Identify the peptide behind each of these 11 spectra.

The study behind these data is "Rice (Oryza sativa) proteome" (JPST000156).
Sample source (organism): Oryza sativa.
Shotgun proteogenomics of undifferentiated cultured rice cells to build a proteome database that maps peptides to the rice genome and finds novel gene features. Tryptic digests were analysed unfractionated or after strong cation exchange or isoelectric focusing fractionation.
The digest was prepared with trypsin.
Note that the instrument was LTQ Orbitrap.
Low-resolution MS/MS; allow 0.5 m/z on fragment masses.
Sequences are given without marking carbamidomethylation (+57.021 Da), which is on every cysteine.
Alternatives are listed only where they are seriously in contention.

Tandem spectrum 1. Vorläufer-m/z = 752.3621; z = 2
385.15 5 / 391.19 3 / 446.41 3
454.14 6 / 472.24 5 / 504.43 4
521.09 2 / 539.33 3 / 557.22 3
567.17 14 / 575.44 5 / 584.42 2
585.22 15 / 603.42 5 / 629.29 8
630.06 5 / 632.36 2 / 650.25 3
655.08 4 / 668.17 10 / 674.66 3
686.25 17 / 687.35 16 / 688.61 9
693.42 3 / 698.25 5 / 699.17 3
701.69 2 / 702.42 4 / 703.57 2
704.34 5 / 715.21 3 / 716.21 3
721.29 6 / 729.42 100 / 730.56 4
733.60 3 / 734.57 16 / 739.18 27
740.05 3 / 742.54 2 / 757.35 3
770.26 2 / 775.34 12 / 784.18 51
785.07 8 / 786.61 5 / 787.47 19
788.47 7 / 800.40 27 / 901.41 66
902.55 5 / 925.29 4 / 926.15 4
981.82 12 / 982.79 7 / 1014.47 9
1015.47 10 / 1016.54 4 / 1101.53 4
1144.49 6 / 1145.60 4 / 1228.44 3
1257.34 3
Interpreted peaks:
- 391.19: y3
- 632.36: y6
- 729.42: y7
- 800.40: y8
- 901.41: y9
- 1014.47: y10
- 1101.53: y11
- 704.34: b7
- 775.34: b8
- 385.15: b4-H2O
- 472.24: b5-H2O
- 585.22: b6-H2O
- 686.25: b7-H2O
- 757.35: b8-H2O
- 730.56: y7 isotope
- 902.55: y9 isotope
Putative IDs:
1) ETGDSITAPGALDEK (confident, 99%)
Theoretical neutral mass: 1502.7100 Da
Error: -0.3 ppm

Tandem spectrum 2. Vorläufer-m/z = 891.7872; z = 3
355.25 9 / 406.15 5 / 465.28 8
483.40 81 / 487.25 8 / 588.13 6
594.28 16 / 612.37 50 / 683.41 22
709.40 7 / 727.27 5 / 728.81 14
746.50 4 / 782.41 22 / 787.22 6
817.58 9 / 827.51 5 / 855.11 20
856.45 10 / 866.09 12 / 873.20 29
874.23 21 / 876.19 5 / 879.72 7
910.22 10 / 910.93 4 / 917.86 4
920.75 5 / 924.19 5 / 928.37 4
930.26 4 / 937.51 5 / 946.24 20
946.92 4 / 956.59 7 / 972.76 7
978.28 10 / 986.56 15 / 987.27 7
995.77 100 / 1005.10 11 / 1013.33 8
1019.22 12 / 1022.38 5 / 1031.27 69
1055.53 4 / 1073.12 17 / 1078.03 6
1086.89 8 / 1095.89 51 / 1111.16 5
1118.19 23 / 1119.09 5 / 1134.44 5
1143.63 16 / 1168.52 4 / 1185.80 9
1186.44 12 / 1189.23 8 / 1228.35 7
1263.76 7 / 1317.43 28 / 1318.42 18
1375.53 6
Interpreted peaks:
- 483.40: y5
- 612.37: y6
- 683.41: y7
- 782.41: y8
- 1073.12: y22 2+
- 873.20: b9
- 1186.44: b12
- 1317.43: b13
- 910.93: b18 2+
- 946.24: b19 2+
- 995.77: b20 2+
- 1031.27: b21 2+
- 1095.89: b22 2+
- 465.28: y5-H2O
- 856.45: b9-NH3
- 1055.53: b11-H2O
- 1168.52: b12-H2O
- 937.51: b19-H2O 2+
- 1022.38: b21-H2O 2+
- 1086.89: b22-H2O 2+
- 1318.42: b13 isotope
Putative IDs:
1) TALQDASSVSLLMTTTEAAVAEPPAAK (probable, 90%)
Theoretical neutral mass: 2672.3579 Da
Error: -6.8 ppm
Source protein: Chaperonin (Os05g0540300, A0A0P0WQG6)
Location: 540-566
Species: Oryza sativa

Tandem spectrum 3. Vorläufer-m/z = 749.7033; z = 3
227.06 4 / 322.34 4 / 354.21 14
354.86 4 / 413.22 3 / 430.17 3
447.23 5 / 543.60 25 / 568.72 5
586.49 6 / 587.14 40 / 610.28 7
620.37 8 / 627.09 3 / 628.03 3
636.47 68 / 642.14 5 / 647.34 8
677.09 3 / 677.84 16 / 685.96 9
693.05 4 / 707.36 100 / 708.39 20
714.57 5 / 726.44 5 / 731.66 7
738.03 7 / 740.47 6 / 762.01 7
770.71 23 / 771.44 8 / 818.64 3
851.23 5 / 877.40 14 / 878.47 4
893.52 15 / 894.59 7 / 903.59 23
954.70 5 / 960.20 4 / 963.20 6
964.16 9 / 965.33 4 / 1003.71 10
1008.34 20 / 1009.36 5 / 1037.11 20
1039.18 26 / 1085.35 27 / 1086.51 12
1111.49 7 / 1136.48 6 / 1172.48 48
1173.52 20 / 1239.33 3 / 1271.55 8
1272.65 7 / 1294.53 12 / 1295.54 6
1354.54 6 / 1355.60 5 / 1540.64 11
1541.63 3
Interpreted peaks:
- 610.28: y4
- 707.36: y5
- 354.21: y5 2+
- 893.52: y6
- 447.23: y6 2+
- 1008.34: y7
- 1136.48: y8
- 568.72: y8 2+
- 642.14: y9 2+
- 685.96: y10 2+
- 903.59: y15 2+
- 960.20: y16 2+
- 1003.71: y17 2+
- 1039.18: y18 2+
- 693.05: y18 3+
- 877.40: b10
- 1111.49: b12
- 620.37: b13 2+
- 1354.54: b14
- 677.84: b14 2+
- 1540.64: b15
- 770.71: b15 2+
- 1037.11: b19 2+
- 430.17: b10-H2O 2+
- 708.39: y5 isotope
- 878.47: b10 isotope
- 894.59: y6 isotope
- 1009.36: y7 isotope
- 1355.60: b14 isotope
- 1541.63: b15 isotope
Putative IDs:
1) VAASLGLHGASFQDWPCQFR (confident, 99%)
Theoretical neutral mass: 2246.0691 Da
Error: +8.4 ppm

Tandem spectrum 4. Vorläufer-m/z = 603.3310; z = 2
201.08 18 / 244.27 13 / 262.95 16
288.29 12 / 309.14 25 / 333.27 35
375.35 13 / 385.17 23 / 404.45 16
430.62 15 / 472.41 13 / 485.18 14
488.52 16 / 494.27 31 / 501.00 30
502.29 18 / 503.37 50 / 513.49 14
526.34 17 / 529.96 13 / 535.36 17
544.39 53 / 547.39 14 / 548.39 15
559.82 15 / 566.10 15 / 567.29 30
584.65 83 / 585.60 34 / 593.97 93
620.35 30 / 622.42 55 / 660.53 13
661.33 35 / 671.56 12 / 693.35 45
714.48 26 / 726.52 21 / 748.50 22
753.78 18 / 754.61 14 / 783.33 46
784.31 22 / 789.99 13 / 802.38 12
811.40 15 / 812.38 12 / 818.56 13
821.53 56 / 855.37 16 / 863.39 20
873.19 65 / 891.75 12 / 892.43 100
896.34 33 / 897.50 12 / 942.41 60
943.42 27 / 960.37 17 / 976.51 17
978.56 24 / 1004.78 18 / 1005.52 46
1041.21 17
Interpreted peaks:
- 333.27: y3
- 404.45: y4
- 535.36: y5
- 622.42: y6
- 693.35: y7
- 821.53: y8
- 892.43: y9
- 1005.52: y10
- 503.37: y10 2+
- 559.82: y11 2+
- 201.08: b2
- 385.17: b4
- 513.49: b5
- 671.56: b7
- 802.38: b8
- 960.37: b10
- 567.29: b6-NH3
- 855.37: b9-H2O
- 942.41: b10-H2O
- 485.18: a5
- 593.97: p-H2O 2+
Putative IDs:
1) SLIAQASMASVK (confident, 99%)
Theoretical neutral mass: 1204.6486 Da
Error: -0.9 ppm

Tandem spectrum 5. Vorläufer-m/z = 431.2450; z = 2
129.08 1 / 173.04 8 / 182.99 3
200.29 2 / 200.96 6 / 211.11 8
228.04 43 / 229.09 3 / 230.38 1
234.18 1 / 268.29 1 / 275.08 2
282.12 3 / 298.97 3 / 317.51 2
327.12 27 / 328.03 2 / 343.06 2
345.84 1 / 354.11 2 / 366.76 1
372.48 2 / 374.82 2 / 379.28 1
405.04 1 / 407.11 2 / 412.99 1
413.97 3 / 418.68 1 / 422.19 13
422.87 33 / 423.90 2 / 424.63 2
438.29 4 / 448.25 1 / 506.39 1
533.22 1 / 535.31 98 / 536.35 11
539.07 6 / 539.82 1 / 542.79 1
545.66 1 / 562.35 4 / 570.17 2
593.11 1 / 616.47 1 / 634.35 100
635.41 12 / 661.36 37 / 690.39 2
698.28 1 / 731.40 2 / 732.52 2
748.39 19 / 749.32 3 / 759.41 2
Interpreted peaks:
- 275.08: y3
- 438.29: y4
- 535.31: y5
- 634.35: y6
- 748.39: y7
- 228.04: b2
- 327.12: b3
- 731.40: y7-NH3
- 211.11: b2-NH3
- 407.11: b4-NH3
- 422.19: p-H2O 2+
- 536.35: y5 isotope
- 635.41: y6 isotope
- 749.32: y7 isotope
Putative IDs:
1) INVPYGAK (confident, 99%)
Theoretical neutral mass: 860.4756 Da
Error: -0.2 ppm

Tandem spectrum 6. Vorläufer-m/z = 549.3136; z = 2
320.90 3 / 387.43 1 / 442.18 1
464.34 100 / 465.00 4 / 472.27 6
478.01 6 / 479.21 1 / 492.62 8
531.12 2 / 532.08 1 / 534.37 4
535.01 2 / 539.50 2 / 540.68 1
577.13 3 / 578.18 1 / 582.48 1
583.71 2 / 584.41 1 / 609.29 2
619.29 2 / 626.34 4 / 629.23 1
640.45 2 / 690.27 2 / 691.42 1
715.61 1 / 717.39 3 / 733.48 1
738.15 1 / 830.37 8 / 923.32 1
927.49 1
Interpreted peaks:
- 472.27: y4
- 830.37: y7
- 464.34: y8 2+
- 492.62: y9 2+
- 626.34: b6
- 609.29: b6-NH3
Putative IDs:
1) LGPPNFPSLR (confident, 99%)
Theoretical neutral mass: 1096.6029 Da
Error: +8.8 ppm

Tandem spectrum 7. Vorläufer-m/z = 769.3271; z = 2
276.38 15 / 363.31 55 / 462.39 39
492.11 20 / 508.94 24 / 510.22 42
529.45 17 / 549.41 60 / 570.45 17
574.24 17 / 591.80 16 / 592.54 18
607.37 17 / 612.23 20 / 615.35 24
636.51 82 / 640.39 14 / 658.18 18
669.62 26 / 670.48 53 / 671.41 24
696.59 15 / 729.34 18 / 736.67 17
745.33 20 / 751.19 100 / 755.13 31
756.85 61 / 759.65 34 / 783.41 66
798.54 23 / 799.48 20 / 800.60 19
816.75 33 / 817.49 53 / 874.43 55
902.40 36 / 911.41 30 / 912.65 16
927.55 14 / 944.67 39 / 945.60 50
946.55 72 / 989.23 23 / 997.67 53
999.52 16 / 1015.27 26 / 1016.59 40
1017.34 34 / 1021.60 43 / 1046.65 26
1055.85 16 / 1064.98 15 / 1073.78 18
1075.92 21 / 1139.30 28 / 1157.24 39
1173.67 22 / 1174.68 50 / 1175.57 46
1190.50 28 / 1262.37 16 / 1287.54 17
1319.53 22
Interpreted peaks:
- 276.38: y2
- 363.31: y3
- 462.39: y4
- 549.41: y5
- 636.51: y6
- 783.41: y7
- 946.55: y8
- 1190.50: y10
- 1319.53: y11
- 902.40: b7
- 529.45: y9-H2O 2+
- 574.24: b5-H2O
Putative IDs:
1) SMEDEYFSSVSTR (confident, 99%)
Theoretical neutral mass: 1536.6402 Da
Error: -0.4 ppm

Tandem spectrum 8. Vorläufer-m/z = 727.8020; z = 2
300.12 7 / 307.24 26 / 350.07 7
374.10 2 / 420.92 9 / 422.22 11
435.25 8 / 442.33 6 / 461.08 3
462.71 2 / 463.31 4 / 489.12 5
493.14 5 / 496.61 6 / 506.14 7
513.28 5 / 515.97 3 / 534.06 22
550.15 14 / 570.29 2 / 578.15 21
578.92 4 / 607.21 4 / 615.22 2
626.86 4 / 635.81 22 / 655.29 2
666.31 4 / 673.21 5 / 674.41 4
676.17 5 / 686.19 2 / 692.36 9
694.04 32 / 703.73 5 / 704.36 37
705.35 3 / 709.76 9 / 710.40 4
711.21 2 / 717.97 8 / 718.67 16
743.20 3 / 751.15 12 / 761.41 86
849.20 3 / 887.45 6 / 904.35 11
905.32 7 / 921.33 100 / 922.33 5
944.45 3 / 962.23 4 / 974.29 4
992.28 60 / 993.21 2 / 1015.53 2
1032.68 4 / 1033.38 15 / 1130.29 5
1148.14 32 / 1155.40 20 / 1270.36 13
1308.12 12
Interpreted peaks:
- 307.24: y2
- 422.22: y3
- 493.14: y4
- 550.15: y5
- 607.21: y6
- 704.36: y7
- 761.41: y8
- 921.33: y9
- 461.08: y9 2+
- 992.28: y10
- 496.61: y10 2+
- 1155.40: y11
- 578.15: y11 2+
- 1270.36: y12
- 635.81: y12 2+
- 692.36: y13 2+
- 300.12: b3
- 463.31: b4
- 534.06: b5
- 694.04: b6
- 751.15: b7
- 962.23: b10
- 1033.38: b11
- 1148.14: b12
- 686.19: y7-H2O
- 743.20: y8-H2O
- 904.35: y9-NH3
- 974.29: y10-H2O
- 676.17: b6-H2O
- 887.45: b9-H2O
- 944.45: b10-H2O
- 1130.29: b12-H2O
- 435.25: a4
- 506.14: a5
- 666.31: a6
- 718.67: p-H2O 2+
- 705.35: y7 isotope
- 922.33: y9 isotope
- 993.21: y10 isotope
Putative IDs:
1) ALDYACGPGGADCK (confident, 99%)
Theoretical neutral mass: 1453.5966 Da
Error: -4.9 ppm

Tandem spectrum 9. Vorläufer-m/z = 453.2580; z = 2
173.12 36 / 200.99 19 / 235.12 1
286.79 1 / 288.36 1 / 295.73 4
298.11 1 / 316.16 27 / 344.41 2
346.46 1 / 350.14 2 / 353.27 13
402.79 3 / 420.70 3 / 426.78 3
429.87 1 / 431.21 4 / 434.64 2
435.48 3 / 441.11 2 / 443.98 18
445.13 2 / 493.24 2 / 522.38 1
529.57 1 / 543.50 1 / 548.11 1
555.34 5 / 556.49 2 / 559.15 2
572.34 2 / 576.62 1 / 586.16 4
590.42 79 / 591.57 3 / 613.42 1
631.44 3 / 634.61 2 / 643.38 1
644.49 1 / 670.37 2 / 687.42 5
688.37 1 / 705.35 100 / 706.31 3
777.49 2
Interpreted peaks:
- 590.42: y5
- 295.73: y5 2+
- 705.35: y6
- 353.27: y6 2+
- 402.79: y7 2+
- 200.99: b2
- 316.16: b3
- 631.44: b6
- 572.34: y5-H2O
- 687.42: y6-H2O
- 173.12: a2
- 443.98: p-H2O 2+
- 591.57: y5 isotope
- 706.31: y6 isotope
Putative IDs:
1) TVDPFAKK (confident, 99%)
Theoretical neutral mass: 904.5018 Da
Error: -0.4 ppm

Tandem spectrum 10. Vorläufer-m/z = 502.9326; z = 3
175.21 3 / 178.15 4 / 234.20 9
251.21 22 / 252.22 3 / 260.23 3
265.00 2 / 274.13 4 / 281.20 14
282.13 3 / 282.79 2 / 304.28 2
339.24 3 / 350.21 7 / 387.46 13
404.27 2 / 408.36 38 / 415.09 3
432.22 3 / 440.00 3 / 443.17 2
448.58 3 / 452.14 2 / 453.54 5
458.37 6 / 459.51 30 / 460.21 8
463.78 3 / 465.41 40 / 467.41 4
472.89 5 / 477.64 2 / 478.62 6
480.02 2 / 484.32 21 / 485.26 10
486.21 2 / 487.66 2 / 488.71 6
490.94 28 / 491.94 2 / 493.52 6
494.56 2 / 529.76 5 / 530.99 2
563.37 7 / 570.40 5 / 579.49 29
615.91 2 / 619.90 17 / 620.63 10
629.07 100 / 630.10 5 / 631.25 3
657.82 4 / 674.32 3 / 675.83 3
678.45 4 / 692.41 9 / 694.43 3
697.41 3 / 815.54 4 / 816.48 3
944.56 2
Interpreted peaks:
- 175.21: y1
- 304.28: y2
- 432.22: y3
- 563.37: y4
- 678.45: y5
- 815.54: y6
- 408.36: y6 2+
- 579.49: y9 2+
- 629.07: y10 2+
- 697.41: y11 2+
- 251.21: b2
- 350.21: b3
- 692.41: b6
- 944.56: b8
- 472.89: b8 2+
- 619.90: y10-H2O 2+
- 459.51: y11-H2O 3+
- 465.41: y11 3+ or y7 2+
- 816.48: y6 isotope
Putative IDs:
1) IHVVKDHDMKER (confident, 99%)
Theoretical neutral mass: 1505.7773 Da
Error: -0.9 ppm

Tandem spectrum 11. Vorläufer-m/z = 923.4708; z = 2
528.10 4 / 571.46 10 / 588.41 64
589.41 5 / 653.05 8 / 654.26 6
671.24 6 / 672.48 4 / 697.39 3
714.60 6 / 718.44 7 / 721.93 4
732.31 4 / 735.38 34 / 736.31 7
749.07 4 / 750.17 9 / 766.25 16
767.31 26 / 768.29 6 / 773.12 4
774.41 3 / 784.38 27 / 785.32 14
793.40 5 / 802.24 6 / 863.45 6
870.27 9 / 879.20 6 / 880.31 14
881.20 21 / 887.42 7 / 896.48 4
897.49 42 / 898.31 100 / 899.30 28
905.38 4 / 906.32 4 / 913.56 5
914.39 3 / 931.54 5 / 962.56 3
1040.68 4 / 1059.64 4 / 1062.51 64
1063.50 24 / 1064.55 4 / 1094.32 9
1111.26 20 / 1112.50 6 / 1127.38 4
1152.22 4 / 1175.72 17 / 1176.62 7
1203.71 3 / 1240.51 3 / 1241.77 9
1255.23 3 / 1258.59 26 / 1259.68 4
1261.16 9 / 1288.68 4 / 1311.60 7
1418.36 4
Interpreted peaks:
- 735.38: y6
- 931.54: y8
- 1062.51: y9
- 1175.72: y10
- 1288.68: y11
- 880.31: y15 2+
- 671.24: b6
- 784.38: b7
- 1258.59: b11
- 767.31: b7-NH3
- 897.49: b8-H2O
- 1240.51: b11-H2O
- 1241.77: b11-NH3
- 887.42: a8
- 588.41: y5 or y10 2+
- 766.25: b7-H2O or y13 2+
- 736.31: y6 isotope
- 768.29: b7-NH3 isotope
- 785.32: b7 isotope
- 1063.50: y9 isotope
- 1176.62: y10 isotope
- 1259.68: b11 isotope
Putative IDs:
1) SNINELLMPVFPGQMR (confident, 99%)
Theoretical neutral mass: 1844.9277 Da
Error: -0.4 ppm